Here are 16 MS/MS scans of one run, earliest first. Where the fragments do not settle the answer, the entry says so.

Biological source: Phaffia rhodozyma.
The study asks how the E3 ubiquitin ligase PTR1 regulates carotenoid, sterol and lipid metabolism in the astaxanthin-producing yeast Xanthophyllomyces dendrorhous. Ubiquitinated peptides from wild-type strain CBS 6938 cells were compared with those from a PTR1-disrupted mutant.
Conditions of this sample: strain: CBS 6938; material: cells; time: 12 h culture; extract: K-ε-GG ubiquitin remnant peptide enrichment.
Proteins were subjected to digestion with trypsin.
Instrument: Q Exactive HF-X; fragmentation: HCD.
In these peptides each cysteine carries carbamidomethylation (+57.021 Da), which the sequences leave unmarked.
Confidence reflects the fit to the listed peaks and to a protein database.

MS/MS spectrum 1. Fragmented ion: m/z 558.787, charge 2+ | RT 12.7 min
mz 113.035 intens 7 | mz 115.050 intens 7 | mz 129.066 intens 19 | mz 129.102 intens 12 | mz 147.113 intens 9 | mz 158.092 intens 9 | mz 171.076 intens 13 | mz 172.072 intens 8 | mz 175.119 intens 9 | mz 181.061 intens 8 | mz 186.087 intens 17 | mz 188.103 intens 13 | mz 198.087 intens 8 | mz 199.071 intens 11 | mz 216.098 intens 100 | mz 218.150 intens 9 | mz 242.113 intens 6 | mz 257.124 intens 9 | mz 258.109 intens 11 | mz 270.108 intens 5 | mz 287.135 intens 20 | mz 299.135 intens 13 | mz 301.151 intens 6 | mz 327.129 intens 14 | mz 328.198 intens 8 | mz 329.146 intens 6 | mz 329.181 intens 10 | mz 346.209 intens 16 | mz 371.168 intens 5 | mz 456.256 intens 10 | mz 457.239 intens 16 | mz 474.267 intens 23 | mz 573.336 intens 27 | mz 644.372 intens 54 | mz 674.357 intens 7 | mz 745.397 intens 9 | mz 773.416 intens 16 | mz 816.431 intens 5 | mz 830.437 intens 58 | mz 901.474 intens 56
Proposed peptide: TNAGEAVQQAK
Certainty: high, 99%
Monoisotopic mass: 1115.5571 Da | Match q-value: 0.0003 | Measured neutral mass: 1115.559 Da | Stretches of unproven order: T1-N2
Marked peaks:
internal AG 129.07
y_1-H2O 129.10
y_1 147.11
internal NA-CO 158.09
internal NA 186.09
a_2 188.10
b_2-H2O 198.09
b_2-NH3 199.07
b_2 216.10
y_2 218.15
internal QQ 257.12
internal AGE 258.11
b_3-NH3 270.11
b_3 287.14
b_4-NH3 327.13
y_3-H2O 328.20
internal AGEA 329.15
y_3-NH3 329.18
y_3 346.21
y_4-H2O 456.26
y_4-NH3 457.24
y_4 474.27
y_5 573.34
y_6 644.37
y_7 773.42
y_8 830.44
y_9 901.47

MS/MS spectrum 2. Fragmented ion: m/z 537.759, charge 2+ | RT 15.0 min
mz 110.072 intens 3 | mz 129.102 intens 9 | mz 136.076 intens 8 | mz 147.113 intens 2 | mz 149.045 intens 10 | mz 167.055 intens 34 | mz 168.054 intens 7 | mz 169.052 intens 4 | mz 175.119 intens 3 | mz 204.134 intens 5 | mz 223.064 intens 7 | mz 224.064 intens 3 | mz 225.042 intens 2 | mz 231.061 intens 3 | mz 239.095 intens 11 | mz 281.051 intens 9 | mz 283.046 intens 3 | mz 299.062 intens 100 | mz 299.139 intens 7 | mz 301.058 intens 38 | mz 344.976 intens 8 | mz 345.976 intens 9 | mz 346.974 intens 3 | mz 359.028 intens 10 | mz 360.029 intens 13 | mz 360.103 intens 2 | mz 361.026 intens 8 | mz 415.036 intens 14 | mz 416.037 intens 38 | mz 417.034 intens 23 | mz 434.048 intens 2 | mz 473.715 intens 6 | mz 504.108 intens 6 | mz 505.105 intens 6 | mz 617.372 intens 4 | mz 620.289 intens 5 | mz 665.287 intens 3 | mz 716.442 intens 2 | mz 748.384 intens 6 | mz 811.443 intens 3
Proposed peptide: YYKVDSDGK
Certainty: fairly high, 90%
Monoisotopic mass: 1073.5029 Da | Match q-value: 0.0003 | Measured neutral mass: 1073.503 Da | Stretches of unproven order: V4-D7
Marked peaks:
y_1-H2O 129.10
Imm-Y 136.08
y_1 147.11
y_2 204.13
a_2 299.14
y_6 620.29
y_7 748.38

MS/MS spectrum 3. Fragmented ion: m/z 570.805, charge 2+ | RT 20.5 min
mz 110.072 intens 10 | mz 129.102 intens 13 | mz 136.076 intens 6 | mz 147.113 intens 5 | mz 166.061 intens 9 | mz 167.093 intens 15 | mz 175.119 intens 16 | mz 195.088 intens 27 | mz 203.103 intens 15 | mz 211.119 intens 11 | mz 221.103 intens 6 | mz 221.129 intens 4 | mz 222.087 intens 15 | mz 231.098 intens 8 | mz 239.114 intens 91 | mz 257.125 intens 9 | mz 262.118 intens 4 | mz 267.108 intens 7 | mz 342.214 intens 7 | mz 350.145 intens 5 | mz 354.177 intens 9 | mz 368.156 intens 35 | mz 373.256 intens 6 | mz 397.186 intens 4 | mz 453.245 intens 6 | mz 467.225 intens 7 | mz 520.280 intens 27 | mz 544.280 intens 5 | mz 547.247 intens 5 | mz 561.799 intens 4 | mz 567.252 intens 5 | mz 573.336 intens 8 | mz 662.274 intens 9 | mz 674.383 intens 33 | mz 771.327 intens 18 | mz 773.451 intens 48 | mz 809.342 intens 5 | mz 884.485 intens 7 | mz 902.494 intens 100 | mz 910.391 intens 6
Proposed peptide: THEVTAEVVR
Certainty: high, 99%
Monoisotopic mass: 1139.5935 Da | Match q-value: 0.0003 | Measured neutral mass: 1139.595 Da | Stretches of unproven order: A6-E7
Marked peaks:
Imm-H 110.07
y_1 175.12
a_2 211.12
b_2-H2O 221.10
b_2 239.11
internal HE 267.11
b_3-H2O 350.15
b_3 368.16
y_3 373.26
b_4 467.23
y_9 2+ 520.28
prec-H2O 2+ 561.80
y_5 573.34
y_6 674.38
y_7 773.45
y_8-H2O 884.49
y_8 902.49

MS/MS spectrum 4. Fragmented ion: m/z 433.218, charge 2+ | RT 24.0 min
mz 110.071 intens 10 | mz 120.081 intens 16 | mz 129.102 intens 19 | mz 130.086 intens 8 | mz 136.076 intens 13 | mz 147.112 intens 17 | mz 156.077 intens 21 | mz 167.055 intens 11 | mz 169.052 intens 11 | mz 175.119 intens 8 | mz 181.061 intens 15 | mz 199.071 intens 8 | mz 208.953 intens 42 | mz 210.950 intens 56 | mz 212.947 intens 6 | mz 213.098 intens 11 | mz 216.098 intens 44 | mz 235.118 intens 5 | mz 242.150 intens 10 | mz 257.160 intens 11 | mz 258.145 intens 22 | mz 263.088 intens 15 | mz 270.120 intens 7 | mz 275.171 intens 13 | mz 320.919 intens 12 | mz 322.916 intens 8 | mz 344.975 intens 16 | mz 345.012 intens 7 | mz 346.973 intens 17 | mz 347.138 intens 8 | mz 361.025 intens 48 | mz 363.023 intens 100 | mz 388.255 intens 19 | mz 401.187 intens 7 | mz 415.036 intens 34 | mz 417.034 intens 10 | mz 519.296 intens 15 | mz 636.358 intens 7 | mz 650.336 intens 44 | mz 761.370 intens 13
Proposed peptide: SQMMLQK
Certainty: high, 99%
Monoisotopic mass: 864.4197 Da | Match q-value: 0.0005 | Measured neutral mass: 864.421 Da | Stretches of unproven order: S1-Q2
Marked peaks:
y_1-H2O 129.10
y_1-NH3 130.09
y_1 147.11
b_2-NH3 199.07
b_2 216.10
y_2-H2O 257.16
y_2-NH3 258.15
y_2 275.17
b_3 347.14
y_3 388.26
y_4 519.30
y_5 650.34
y_6-NH3 761.37

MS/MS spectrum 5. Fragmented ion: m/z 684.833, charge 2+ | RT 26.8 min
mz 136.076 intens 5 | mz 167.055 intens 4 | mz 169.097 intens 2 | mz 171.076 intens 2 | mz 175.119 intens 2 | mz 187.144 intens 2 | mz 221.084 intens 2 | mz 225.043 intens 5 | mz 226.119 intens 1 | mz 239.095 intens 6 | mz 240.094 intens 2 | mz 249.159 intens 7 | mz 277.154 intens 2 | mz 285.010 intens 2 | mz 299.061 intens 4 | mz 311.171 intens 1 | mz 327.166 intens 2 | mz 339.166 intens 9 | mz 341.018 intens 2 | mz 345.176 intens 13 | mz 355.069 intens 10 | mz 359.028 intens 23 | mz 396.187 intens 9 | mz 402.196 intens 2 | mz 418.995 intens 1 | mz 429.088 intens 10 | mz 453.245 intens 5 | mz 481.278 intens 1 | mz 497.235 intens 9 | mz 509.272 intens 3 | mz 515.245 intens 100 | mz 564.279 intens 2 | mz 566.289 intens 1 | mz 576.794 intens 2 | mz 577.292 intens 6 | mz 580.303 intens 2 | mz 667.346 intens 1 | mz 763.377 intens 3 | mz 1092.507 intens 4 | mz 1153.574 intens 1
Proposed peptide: YLSNQAQSQMAK
Certainty: fairly high, 90%
Monoisotopic mass: 1367.6503 Da | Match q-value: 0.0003 | Measured neutral mass: 1367.651 Da | Stretches of unproven order: Y1-L2, S3-Q5, A6-Q7, S8-K12
Marked peaks:
Imm-Y 136.08
a_2 249.16
b_2 277.15
y_5 564.28
y_7 763.38
y_10 1092.51

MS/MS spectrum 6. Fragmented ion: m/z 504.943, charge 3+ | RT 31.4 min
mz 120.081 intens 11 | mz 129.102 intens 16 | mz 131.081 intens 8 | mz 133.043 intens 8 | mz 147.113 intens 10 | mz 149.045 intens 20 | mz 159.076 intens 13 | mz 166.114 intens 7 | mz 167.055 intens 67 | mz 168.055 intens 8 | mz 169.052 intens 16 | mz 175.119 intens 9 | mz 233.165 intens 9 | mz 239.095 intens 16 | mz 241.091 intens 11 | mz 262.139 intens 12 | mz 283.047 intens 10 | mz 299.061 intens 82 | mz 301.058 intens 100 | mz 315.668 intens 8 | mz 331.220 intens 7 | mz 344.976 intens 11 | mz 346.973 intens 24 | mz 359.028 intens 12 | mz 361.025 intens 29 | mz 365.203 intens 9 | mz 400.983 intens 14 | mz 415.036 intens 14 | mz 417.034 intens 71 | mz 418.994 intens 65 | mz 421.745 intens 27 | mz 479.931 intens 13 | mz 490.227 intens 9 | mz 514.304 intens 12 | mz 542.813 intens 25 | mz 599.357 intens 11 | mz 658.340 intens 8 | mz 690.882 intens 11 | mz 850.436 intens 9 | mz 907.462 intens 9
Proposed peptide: EGEIK[GG]IVSPDRR
Certainty: fairly high, 90%
Monoisotopic mass: 1511.8056 Da | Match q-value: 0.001 | Measured neutral mass: 1511.807 Da | Stretches of unproven order: E1-E3, S8-D10
Marked peaks:
a_2 159.08
y_2 2+ 166.11
y_1 175.12
y_5 2+ 315.67
y_2 331.22
y_6 2+ 365.20
y_7 2+ 421.75
y_8 2+ 542.81
y_9 2+ 599.36

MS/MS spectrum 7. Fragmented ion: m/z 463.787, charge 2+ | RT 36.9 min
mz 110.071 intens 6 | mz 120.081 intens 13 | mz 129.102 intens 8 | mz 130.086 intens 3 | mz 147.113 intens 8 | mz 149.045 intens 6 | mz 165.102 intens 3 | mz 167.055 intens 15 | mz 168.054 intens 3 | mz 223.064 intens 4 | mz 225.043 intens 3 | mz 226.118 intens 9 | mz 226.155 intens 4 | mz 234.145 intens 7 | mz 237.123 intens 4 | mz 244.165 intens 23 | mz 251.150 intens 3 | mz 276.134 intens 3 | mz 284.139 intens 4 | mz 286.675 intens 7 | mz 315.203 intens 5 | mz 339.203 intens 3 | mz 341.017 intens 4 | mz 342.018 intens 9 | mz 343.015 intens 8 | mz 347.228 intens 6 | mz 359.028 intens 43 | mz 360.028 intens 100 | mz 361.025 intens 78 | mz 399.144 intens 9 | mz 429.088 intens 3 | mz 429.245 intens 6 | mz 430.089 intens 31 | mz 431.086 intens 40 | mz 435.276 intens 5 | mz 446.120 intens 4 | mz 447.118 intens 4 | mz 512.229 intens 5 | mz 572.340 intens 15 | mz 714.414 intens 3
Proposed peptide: [Gln->pyro-Glu]-QK[GG]IIISK
Certainty: fairly high, 90%
Monoisotopic mass: 925.5597 Da | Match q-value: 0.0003 | Measured neutral mass: 925.559 Da | Stretches of unproven order: Q1-I4
Marked peaks:
y_1-H2O 129.10
y_1-NH3 130.09
y_1 147.11
y_2 234.15
y_3 347.23
Apparently also in the isolation window: TCHLMSNINAPK [z=3] - y_2 244.17, y_3 315.20, b_3 399.14, y_4 429.25, b_4 512.23

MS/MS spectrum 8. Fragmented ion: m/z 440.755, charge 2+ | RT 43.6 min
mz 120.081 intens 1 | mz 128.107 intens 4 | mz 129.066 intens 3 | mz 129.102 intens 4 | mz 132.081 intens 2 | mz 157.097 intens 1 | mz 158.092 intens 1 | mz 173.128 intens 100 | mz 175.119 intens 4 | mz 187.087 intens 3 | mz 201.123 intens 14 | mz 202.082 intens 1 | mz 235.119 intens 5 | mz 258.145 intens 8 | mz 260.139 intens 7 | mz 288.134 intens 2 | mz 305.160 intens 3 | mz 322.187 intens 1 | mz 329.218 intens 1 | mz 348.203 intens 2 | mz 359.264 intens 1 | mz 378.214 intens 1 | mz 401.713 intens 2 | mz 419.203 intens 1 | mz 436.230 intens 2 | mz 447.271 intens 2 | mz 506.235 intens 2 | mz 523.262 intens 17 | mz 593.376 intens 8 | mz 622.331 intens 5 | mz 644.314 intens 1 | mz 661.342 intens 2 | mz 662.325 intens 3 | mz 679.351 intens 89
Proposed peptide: TWPHLVK
Certainty: medium, 75%
Measured neutral mass: 879.495 Da
Marked peaks:
y_1-H2O 129.10
a_2 260.14
b_2 288.13
y_3 359.26
y_5 593.38
Apparently also in the isolation window: SIGVSNFR [z=2] - y_1 175.12, b_2 201.12, b_3 258.15, y_2 322.19, y_3 436.23, y_4 523.26, y_5 622.33, y_6 679.35

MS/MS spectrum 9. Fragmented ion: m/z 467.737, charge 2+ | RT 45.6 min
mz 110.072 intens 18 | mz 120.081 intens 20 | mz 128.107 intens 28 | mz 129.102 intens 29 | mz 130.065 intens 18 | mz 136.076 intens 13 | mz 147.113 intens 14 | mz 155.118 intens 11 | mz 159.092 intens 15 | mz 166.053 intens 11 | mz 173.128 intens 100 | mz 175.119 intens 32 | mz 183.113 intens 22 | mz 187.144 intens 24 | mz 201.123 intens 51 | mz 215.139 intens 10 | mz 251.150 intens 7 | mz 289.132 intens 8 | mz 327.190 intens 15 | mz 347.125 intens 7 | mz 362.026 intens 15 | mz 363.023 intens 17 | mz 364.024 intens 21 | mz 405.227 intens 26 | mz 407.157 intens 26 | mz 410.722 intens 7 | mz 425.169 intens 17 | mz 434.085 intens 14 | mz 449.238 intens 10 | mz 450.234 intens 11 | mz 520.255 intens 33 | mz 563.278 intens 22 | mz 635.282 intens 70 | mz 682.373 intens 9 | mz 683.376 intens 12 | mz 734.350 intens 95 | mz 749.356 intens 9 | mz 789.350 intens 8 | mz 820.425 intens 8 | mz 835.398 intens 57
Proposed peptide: VTVDDVMR
Certainty: high, 99%
Monoisotopic mass: 933.4590 Da | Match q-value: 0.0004 | Measured neutral mass: 933.459 Da | Stretches of unproven order: V6-M7
Marked peaks:
a_2 173.13
y_1 175.12
b_2-H2O 183.11
b_2 201.12
y_2-NH3 289.13
y_3 405.23
y_4 520.26
y_5 635.28
y_6 734.35
y_7 835.40

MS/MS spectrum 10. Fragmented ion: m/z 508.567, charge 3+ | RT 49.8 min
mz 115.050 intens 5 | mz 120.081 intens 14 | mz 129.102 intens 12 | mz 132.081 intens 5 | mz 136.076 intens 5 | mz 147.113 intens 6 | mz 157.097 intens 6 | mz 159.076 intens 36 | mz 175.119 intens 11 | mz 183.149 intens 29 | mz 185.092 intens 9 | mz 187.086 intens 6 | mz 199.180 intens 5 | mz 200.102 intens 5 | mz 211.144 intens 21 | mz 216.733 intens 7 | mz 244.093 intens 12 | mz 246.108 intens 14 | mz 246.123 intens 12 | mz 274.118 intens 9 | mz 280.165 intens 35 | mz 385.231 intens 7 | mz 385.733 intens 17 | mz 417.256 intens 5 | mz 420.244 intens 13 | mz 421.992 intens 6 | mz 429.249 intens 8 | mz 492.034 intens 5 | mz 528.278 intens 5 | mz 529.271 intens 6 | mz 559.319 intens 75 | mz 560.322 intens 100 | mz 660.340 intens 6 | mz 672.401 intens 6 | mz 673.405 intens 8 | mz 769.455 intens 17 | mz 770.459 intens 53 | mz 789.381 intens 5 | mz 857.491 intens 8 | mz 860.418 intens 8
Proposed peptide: SWDQFAENEK[GG]R
Certainty: fairly high, 90%
Monoisotopic mass: 1522.6801 Da | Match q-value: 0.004 | Measured neutral mass: 1522.679 Da | Stretches of unproven order: S1-W2, D3-F5, N8-E9
Marked peaks:
Imm-F 120.08
y_1 175.12
a_2 246.12
b_2 274.12
y_2 417.26
y_3-NH3 529.27
y_4 660.34
y_5 789.38
y_6 860.42
Apparently also in the isolation window: TGSPLPSLSR [z=2] - b_2 159.08, b_3 246.11, y_5 559.32, y_6 672.40, y_7 769.46

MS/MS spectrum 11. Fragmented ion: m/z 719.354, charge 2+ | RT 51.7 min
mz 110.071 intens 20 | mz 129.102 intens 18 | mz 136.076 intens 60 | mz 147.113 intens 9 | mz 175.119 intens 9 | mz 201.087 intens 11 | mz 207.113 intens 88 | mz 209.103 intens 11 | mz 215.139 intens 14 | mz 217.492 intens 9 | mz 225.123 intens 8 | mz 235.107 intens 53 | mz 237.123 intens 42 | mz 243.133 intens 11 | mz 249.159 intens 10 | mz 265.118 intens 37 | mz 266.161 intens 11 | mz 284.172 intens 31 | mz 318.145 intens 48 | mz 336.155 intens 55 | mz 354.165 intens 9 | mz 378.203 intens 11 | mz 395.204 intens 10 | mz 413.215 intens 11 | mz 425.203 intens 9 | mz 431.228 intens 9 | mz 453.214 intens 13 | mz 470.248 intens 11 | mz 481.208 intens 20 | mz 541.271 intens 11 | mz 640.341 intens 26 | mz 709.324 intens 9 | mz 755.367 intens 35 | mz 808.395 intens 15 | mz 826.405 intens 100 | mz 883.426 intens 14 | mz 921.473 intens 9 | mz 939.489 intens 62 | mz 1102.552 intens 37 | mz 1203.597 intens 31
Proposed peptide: AYTYLADVQEHK
Certainty: high, 99%
Monoisotopic mass: 1436.6936 Da | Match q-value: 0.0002 | Measured neutral mass: 1436.693 Da | Stretches of unproven order: A1-Y2
Marked peaks:
Imm-H 110.07
y_1-H2O 129.10
Imm-Y 136.08
y_1 147.11
a_2 207.11
b_2 235.11
internal YT-CO 237.12
internal YT 265.12
y_2-H2O 266.16
y_2 284.17
b_3-H2O 318.15
b_3 336.16
internal TYL 378.20
y_3-H2O 395.20
y_3 413.22
y_8 2+ 470.25
b_4-H2O 481.21
y_4 541.27
y_5 640.34
y_6 755.37
y_7-H2O 808.40
y_7 826.41
y_8-H2O 921.47
y_8 939.49
y_9 1102.55
y_10 1203.60

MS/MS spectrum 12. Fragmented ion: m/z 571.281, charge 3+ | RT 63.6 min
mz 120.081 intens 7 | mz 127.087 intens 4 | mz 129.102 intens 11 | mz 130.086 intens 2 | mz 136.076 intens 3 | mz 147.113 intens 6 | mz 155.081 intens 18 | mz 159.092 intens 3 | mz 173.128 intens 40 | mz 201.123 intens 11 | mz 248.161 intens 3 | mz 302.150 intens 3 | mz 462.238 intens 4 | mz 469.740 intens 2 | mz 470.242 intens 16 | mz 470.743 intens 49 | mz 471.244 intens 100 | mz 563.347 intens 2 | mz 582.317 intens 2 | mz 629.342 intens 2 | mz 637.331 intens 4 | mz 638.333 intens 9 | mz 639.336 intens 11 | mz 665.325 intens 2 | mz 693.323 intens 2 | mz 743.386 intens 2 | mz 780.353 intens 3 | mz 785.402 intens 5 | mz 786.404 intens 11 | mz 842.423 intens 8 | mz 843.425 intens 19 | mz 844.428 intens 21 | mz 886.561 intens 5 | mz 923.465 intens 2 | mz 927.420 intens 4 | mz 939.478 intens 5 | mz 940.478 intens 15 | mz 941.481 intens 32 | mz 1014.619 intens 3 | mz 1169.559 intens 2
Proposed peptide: VNDTIK[GG]FDFEQNK
Certainty: fairly high, 90%
Monoisotopic mass: 1710.8213 Da | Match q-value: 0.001 | Measured neutral mass: 1710.821 Da | Stretches of unproven order: V1-I5, F9-N12
Marked peaks:
Imm-F 120.08
y_1-H2O 129.10
y_1-NH3 130.09
y_1 147.11
y_5 665.33
y_6 780.35
y_7 927.42
y_8 1169.56

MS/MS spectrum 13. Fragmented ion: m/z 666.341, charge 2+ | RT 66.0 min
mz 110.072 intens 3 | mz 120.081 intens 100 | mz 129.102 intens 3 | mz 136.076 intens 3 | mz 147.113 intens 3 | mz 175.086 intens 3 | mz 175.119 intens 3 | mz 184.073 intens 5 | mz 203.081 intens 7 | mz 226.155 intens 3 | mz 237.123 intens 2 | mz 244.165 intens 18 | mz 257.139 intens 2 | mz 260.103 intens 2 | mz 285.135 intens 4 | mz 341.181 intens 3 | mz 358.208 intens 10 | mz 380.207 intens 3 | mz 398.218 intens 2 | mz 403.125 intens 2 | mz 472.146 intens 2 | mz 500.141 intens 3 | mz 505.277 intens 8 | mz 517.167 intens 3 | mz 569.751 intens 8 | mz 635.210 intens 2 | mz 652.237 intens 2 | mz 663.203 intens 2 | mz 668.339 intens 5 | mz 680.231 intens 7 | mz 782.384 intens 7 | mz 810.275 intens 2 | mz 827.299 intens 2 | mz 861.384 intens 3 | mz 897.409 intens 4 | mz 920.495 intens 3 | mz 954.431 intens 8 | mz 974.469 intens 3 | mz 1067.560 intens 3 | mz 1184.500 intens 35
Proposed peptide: YTFGAK[GG]FIDR
Certainty: medium, 65%
Measured neutral mass: 1330.667 Da
Marked peaks:
Imm-F 120.08
Imm-Y 136.08
y_1 175.12
a_2 237.12
b_6 782.38
y_7 920.50
y_8 1067.56

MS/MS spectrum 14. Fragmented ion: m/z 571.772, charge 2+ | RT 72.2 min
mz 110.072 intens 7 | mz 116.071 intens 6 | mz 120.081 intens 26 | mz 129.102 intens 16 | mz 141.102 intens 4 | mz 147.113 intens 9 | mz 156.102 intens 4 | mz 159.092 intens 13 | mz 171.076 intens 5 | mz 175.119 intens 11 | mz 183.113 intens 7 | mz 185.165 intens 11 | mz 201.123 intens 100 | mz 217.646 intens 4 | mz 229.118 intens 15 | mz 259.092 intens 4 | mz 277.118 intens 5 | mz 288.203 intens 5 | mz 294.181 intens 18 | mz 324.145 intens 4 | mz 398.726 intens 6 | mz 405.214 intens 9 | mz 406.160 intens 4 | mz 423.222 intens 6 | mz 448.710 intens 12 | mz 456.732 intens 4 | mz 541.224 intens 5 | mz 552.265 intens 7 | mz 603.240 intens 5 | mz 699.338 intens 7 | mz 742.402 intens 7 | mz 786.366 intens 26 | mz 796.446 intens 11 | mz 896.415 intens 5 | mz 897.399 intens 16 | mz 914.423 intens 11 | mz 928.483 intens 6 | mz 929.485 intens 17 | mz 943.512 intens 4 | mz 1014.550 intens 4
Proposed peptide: DIQSFEEFK
Certainty: high, 99%
Monoisotopic mass: 1141.5292 Da | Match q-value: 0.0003 | Measured neutral mass: 1141.529 Da | Stretches of unproven order: D1-I2
Marked peaks:
Imm-F 120.08
y_1-H2O 129.10
y_1 147.11
a_2 201.12
b_2 229.12
internal EE 259.09
internal FE 277.12
y_2 294.18
y_3-H2O 405.21
internal FEE 406.16
y_3 423.22
y_7-H2O 2+ 448.71
y_4 552.27
y_5 699.34
y_6 786.37
y_7-H2O 896.42
y_7-NH3 897.40
y_7 914.42

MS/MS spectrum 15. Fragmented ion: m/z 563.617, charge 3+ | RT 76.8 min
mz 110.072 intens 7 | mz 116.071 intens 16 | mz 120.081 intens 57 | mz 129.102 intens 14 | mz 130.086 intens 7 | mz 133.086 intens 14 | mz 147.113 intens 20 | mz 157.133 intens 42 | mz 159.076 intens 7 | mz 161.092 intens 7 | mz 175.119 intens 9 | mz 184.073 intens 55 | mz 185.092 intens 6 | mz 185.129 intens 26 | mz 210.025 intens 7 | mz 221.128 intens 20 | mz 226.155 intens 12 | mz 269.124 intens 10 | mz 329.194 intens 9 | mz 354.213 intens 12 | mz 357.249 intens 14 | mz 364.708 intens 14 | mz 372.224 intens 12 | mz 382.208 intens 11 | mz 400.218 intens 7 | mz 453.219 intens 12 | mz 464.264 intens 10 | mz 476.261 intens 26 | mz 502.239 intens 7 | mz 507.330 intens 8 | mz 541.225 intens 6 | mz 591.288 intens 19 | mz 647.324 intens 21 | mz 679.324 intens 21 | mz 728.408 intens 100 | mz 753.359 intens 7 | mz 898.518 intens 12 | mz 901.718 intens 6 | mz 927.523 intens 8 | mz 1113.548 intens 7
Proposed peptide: ALFPM[Oxidation]GLHCTGMPIK
Certainty: fairly high, 85%
Other possibilities: ALFPMGLHCTGM[Oxidation]PIK (very low, 5%)
Monoisotopic mass: 1687.8248 Da | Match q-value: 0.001 | Measured neutral mass: 1687.829 Da | Stretches of unproven order: A1-L2, P4-M5, G6-M12, P13-I14
Marked peaks for the first candidate:
Imm-H 110.07
Imm-F 120.08
y_1-H2O 129.10
y_1-NH3 130.09
y_1 147.11
a_2 157.13
b_2 185.13
y_3 357.25
y_12 3+ 453.22
y_13 3+ 502.24
y_12-CH4SO 2+ 647.32
y_12 2+ 679.32
y_10 1113.55

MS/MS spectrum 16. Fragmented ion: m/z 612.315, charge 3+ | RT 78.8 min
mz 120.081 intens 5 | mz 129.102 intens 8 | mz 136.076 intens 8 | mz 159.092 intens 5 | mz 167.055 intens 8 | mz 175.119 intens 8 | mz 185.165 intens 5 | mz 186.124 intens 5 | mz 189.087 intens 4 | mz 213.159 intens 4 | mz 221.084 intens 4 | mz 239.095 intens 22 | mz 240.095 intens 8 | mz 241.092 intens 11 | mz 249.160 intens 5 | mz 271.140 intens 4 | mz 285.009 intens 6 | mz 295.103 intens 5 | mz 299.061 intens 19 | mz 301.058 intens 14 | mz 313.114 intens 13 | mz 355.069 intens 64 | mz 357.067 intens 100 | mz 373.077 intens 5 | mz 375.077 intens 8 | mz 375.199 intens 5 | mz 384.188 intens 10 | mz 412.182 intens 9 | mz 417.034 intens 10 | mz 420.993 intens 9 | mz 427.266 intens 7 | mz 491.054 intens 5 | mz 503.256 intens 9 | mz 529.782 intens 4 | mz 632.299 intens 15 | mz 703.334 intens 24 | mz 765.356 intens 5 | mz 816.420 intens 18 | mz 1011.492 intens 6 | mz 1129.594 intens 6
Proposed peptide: ESNVYLAK[GG]LAEQAER
Certainty: high, 99%
Monoisotopic mass: 1833.9221 Da | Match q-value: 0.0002 | Measured neutral mass: 1833.923 Da | Stretches of unproven order: E1-L6, A13-E14
Marked peaks:
Imm-Y 136.08
y_1 175.12
a_2 189.09
b_3-H2O 313.11
y_3 375.20
b_4-H2O 412.18
internal LAK[GG] 427.27
y_4 503.26
y_8 2+ 529.78
y_5 632.30
y_6 703.33
y_7 816.42
y_9 1129.59